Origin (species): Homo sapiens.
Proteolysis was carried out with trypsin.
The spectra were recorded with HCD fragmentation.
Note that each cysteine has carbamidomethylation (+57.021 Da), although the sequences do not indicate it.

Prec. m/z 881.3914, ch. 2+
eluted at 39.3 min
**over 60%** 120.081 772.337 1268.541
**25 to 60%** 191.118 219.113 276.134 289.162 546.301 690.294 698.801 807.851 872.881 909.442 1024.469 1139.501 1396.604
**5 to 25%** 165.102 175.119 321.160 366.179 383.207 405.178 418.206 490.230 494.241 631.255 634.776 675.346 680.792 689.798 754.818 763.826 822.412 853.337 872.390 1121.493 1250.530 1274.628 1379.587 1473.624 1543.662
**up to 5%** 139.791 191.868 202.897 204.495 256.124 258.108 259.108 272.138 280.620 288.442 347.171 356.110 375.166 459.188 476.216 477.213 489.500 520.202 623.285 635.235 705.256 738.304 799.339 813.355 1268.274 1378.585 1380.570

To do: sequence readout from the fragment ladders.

The precursor sits at m/z 881.3914 with charge 2+, so the neutral mass is 1760.768 Da.

With water plus a proton (19.018) as the starting point, the y ladder from the C-terminus reads:
y1 175.119: +156.101 = R
y2 289.162: +114.043 = N
y3 418.206: +129.044 = E
y4 546.301: +128.095 = K
y5 675.346: +129.045 = E
y6 822.412: +147.066 = F
y7 909.442: +87.030 = S
y8 1024.469: +115.027 = D
y9 1139.501: +115.032 = D
y10 1268.541: +129.040 = E
y11 1396.604: +128.063 = Q
y12 1543.662: +147.058 = F
Last y ion to MH+: 218.11 = a gap consistent with A + F

b series (read from the N-terminus; start 1.007, a proton):
b2 219.113: +218.106 = a gap consistent with A + F
b3 366.179: +147.066 = F
b4 494.241: +128.062 = Q
b5 623.285: +129.044 = E
b6 738.304: +115.019 = D
b7 853.337: +115.033 = D
b 1473.624: +620.287 = a gap, not read here
Gap between the last b ion and the whole peptide (MH+, less water): 270.14 = a gap consistent with N + R

Partial sequence: <218.106>FQEDDSFEKENR.

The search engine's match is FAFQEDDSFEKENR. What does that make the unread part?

FA weighs 218.106, for the gap of 218.106.
Calculated mass 1760.764 Da; observed 1760.768 Da.

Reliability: near certain
Peak annotations: 772.337 (y12++), 1268.541 (y10), 120.081 (imm F), 1139.501 (y9), 909.442 (y7), 219.113 (b2), 1024.469 (y8), 690.294 (y11-NH3++), 289.162 (y2), 872.881 (parent-NH3++), 276.134 (internal FQ), 546.301 (y4), 1396.604 (y11), 698.801 (y11++), 807.851 (y13++), 191.118 (a2), 418.206 (y3), 1379.587 (y11-NH3), 675.346 (y5), 822.412 (y6), 689.798 (y11-H2O++), 366.179 (b3), 872.390 (parent-H2O++), 1250.530 (y10-H2O), 494.241 (b4), 175.119 (y1), 634.776 (y10++), 763.826 (y12-NH3++), 405.178 (internal FQE), 1543.662 (y12), 1121.493 (y9-H2O), 853.337 (b7), 1473.624 (b12), 347.171 (internal AFQ), 1378.585 (y11-H2O), 623.285 (b5), 520.202 (internal FQED), 258.108 (internal QE), 799.339 (y13-NH3++), 738.304 (b6), 272.138 (y2-NH3), 477.213 (b4-NH3), 476.216 (internal AFQE)